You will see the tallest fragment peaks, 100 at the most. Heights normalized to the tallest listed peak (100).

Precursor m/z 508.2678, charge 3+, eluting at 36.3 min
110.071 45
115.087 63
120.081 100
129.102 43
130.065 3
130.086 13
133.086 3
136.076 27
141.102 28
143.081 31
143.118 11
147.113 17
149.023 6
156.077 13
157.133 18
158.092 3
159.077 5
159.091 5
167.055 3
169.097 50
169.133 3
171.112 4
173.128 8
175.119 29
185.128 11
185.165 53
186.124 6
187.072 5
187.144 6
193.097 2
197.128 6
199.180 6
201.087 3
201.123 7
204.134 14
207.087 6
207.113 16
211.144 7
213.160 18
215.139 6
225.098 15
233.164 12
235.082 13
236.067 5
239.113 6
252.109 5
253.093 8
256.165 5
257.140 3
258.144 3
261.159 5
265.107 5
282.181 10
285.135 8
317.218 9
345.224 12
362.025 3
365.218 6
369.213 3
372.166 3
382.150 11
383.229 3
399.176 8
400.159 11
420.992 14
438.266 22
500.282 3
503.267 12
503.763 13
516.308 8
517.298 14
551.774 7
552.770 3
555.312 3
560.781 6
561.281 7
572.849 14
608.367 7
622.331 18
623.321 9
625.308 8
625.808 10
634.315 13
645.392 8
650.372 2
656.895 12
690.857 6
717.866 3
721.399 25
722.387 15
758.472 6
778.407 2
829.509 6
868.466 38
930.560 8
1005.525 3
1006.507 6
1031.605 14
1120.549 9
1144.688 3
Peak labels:
| m/z | ion |
|---|---|
| 175.119 | y1 |
| 345.224 | y3 |
| 622.331 | y5 |
| 721.399 | y6 |
| 868.466 | y7 |
| 1005.525 | y8 |
| 503.267 | y8(2+) |
| 1120.549 | y9 |
| 560.781 | y9(2+) |
| 634.315 | y10(2+) |
| 690.857 | y11(2+) |
| 143.081 | b2 |
| 256.165 | b3 |
| 158.092 | y1-17 |
| 717.866 | y12-17(2+) |
| 115.087 | a2 |
| 400.159 | internal-FN[Deamidated]H |
| 110.071 | imm H |
| 120.081 | imm F |
| 136.076 | imm Y |
| 561.281 | y9(2+) M+1 |
Candidate: AALFN[Deamidated]HFVNYGLR
Conf.: strong
Could also be: none
Modified residues: deamidation on N5
Calculated monoisotopic mass: 1521.7728 Da
Explained intensity: 38%
Bond coverage: 9 of 12
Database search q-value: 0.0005
Protein: VanW-like protein (vanW_2, C7G5X1)
Species: Roseburia intestinalis
Neutral mass: 1521.782 Da
Stretches of unproven order: N9-Y10, G11-L12

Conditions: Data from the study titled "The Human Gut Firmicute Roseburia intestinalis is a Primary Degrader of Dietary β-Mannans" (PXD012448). Sample: Roseburia intestinalis L1-82. Mid-exponential cultures; bead-beating lysis, TCA precipitation, SDS-PAGE cut into five slices, in-gel tryptic digestion, C18 ZipTip desalting; nanoLC-MS/MS on Q Exactive; MaxQuant label-free quantification. Sample conditions: strain: L1-82; genome: PRJNA30005; medium: YCFA with 0.5% acetylated galactoglucomannan; time: mid-exponential phase. Digestion was done with trypsin. The measurements used Q Exactive as the mass spectrometer and HCD for fragmentation.